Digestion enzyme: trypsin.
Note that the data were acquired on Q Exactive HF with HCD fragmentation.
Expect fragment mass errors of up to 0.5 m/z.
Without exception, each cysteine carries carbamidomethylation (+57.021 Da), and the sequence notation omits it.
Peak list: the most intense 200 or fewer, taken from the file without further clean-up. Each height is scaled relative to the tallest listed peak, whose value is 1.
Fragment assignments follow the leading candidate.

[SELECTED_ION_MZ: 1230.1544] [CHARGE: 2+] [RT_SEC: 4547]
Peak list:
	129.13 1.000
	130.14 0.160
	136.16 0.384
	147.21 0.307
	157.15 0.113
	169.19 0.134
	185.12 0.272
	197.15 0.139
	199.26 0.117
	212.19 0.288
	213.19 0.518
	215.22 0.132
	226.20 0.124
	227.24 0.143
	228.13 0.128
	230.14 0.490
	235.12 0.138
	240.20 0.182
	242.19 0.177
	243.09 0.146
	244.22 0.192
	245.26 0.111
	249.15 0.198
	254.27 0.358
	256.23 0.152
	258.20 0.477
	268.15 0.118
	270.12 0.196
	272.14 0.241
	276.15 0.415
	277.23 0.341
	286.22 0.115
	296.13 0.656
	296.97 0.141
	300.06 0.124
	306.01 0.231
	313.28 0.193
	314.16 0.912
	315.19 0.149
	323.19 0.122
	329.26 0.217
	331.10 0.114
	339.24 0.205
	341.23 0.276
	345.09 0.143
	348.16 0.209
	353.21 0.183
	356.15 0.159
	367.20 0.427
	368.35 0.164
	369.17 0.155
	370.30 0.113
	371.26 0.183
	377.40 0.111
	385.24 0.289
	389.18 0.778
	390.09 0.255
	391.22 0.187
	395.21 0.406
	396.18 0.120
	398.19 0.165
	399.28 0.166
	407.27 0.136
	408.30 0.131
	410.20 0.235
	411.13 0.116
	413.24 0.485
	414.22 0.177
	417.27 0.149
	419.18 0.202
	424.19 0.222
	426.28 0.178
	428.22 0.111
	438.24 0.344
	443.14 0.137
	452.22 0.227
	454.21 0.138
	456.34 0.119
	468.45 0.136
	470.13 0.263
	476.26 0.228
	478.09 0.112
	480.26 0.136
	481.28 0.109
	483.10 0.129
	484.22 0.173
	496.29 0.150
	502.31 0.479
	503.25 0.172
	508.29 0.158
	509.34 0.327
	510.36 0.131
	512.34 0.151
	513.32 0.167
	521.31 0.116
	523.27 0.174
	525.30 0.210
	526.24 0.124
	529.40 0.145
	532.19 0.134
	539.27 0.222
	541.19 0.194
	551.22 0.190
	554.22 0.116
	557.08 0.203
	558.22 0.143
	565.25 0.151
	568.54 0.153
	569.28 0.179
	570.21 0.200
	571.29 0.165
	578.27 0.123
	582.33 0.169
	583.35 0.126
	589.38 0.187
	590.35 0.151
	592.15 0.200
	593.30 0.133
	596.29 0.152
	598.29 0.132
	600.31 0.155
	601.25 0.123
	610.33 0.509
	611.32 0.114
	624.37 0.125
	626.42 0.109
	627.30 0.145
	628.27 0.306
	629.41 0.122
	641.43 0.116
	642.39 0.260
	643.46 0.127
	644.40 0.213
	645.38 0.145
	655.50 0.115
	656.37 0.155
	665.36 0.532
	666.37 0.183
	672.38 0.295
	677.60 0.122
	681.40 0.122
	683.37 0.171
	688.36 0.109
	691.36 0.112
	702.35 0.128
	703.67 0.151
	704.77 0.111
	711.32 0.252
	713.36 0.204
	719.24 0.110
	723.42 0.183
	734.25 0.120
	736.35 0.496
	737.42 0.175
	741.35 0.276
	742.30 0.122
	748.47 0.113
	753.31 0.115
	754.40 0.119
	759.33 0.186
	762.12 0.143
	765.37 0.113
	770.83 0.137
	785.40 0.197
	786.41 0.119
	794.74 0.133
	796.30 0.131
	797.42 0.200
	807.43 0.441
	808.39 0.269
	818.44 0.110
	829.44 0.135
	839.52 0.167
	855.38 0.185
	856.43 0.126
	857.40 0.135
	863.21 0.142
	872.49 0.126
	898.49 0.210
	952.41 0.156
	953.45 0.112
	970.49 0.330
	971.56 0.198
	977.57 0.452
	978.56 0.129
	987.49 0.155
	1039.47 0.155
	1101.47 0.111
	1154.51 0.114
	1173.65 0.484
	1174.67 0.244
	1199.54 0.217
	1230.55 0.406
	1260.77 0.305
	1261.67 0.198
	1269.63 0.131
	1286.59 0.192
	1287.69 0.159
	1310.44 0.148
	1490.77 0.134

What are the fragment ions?
y1 +K (147.21), y2 +E (276.15), y3 +L (389.18), y4 +I (502.31), y5 +Y (665.36), y6 +A (736.35), y7 +A (807.43), y9 +GL (977.57), y11 +PV (1173.65), y12 +S (1260.77), b2 +TK (230.14), b6 (642.39), b8 +GS (786.41), b9 +A (857.40), b10 +L (970.49), b12 +ND (1199.54), b13 +S (1286.59), y1-H2O (129.13), b2-H2O (212.19), b2-NH3 (213.19), b4-H2O (424.19), b5-H2O (525.30), b6-H2O (624.37), b7-H2O (681.40), a9 (829.44), Y immonium (136.16), y3 iso1 (390.09), y4 iso1 (503.25), b6 iso1 (643.46), y5 iso1 (666.37), y6 iso1 (737.42), y7 iso1 (808.39), b10 iso1 (971.56), y9 iso1 (978.56), y11 iso1 (1174.67), y12 iso1 (1261.67), b13 iso1 (1287.69)

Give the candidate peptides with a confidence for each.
{"TKPDTVGSALNDSPVGLAAYILEK": 0.99}

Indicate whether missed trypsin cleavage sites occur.
No site was missed.

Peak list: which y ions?
y1, y2, y3, y4, y5, y6, y7, y9, y11 and y12.

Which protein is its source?
Epoxide hydrolase 1 (EPHX1, P07099), residues 305 to 328.